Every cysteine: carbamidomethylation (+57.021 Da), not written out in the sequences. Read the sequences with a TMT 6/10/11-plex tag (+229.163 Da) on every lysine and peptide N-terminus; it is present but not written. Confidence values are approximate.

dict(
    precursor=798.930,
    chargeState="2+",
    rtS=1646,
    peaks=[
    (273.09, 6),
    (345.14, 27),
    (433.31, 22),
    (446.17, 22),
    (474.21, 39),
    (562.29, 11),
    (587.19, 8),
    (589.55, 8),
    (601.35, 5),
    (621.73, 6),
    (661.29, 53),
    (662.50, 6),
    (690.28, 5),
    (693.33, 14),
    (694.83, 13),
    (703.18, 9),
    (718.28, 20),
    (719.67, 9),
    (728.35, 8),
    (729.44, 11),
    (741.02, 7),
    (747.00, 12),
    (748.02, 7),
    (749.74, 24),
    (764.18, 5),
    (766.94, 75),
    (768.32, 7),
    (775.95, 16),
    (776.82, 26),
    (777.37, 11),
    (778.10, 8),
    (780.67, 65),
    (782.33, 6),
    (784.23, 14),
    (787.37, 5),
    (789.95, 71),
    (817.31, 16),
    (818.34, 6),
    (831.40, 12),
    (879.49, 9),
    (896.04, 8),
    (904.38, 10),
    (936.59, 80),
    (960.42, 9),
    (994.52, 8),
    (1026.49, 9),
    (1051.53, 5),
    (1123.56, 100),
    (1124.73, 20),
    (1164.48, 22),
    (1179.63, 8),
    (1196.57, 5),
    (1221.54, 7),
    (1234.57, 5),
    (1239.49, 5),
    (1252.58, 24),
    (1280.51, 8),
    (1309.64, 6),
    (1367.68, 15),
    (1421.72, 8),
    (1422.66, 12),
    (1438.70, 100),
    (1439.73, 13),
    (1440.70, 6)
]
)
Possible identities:
- DEPFVSMEGK - 99%
PTMs: only the fixed ones | Share of listed intensity explained: 38% | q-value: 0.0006 | From protein: Glutamate synthase [NADPH] small chain (gltD, P09832) | Residues: 279-288 | Organism: Escherichia coli | Observed mass: 1595.845 Da | Residues whose order the peaks leave open: none
Annotated peaks: 1123.56 is y8; 789.95 is parent-H2O^2; 474.21 is b2; 345.14 is b1; 1252.58 is y9; 433.31 is y2; 1164.48 is b8; 446.17 is a2; 718.28 is b4; 1124.73 is y8 13C; 817.31 is b5; 693.33 is y4; 562.29 is y3; 904.38 is b6; 1026.49 is y7; 879.49 is y6; 1221.54 is b9; 818.34 is b5 13C; 1234.57 is y9-H2O; 690.28 is a4

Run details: The sample comes from Escherichia coli. Conditions of this sample: strain: DH5-alpha; material: cell lysate digest; medium: LB broth. Proteins were subjected to digestion with trypsin. Spectra were recorded on Orbitrap Fusion using CID fragmentation. MS2 resolution: low (0.5 m/z tolerance).